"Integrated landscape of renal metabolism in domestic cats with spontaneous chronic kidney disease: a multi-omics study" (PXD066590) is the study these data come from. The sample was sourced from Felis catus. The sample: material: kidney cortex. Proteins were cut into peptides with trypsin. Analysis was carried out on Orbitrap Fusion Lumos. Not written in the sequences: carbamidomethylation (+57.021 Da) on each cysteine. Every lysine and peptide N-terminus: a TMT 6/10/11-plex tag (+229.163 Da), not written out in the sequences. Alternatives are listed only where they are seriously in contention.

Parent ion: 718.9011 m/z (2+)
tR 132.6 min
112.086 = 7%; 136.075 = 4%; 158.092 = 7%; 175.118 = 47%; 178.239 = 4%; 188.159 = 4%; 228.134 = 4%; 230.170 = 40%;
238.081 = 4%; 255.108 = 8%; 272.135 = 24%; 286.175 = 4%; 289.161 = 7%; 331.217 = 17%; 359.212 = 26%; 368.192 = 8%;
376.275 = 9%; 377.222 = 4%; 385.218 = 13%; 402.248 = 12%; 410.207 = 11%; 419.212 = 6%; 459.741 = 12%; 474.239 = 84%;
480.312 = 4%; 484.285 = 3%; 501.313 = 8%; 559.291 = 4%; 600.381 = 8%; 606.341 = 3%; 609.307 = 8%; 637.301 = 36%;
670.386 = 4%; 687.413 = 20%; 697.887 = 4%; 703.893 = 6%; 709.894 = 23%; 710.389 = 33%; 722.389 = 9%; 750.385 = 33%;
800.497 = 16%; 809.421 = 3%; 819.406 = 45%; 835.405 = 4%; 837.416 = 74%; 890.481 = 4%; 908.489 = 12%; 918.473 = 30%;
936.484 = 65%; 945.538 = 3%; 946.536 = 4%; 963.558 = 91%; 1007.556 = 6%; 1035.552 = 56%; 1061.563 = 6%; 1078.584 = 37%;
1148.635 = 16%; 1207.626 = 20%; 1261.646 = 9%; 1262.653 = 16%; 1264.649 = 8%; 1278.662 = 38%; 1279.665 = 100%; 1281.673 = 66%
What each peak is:
963.558: y8
474.239: b2
837.416: b5
936.484: b6
1035.552: b7
175.118: y1
819.406: b5-H2O
230.170: intact tag
1078.584: y9
637.301: b3
710.389: parent-NH3^2
750.385: b4
918.473: b6-H2O
359.212: b1
272.135: y2-NH3
709.894: parent-H2O^2
687.413: y6
331.217: a1
800.497: y7
1148.635: b8
385.218: y3-NH3
402.248: y3
908.489: a6
722.389: a4
600.381: y5
501.313: y4
609.307: a3
289.161: y2
158.092: y1-NH3
112.086: R-NH3 immonium
1061.563: y9-NH3
1007.556: a7
228.134: int(LN)
946.536: y8-NH3
286.175: int(SVV)
136.075: Y immonium
670.386: y6-NH3
484.285: y4-NH3
809.421: a5
Shortlist:
  EDYLSVVLNR - 99%
PTMs: only the fixed ones; Precursor error: +0.2 ppm; Share of listed intensity explained: 72%; Bonds covered: 9 of 9; From protein: Albumin (ALB, P49064); Protein positions: 474-483; Taxon: Felis catus; Specificity: one end was not made by the enzyme